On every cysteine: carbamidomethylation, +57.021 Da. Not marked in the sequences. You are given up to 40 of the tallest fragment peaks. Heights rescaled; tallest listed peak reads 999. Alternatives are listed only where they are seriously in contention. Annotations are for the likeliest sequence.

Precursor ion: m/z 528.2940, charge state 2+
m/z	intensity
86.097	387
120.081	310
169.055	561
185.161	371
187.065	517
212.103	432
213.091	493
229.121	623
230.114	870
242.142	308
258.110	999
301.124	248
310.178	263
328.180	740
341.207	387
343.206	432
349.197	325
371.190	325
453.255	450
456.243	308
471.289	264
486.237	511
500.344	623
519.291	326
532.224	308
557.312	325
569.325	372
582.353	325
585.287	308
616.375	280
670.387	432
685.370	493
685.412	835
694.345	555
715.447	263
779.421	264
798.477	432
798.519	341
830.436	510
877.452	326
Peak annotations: y5 = 685.370, y6 = 798.477, b2 = 258.110, b3 = 371.190, a2 = 230.114, parent-H2O²⁺ = 519.291, imm. L/I = 86.097
Rank 1: EQIHKCLK (moderate, 70%)

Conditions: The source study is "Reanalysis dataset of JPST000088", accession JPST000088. The biological material was derived from Homo sapiens. Raw data were re-searched with three search engines and a combined score under target-decoy FDR control. Runs are repeated analyses of the same fibroblast line, with no experimental groups. Cleaved with trypsin. Instrument used: TripleTOF 5600.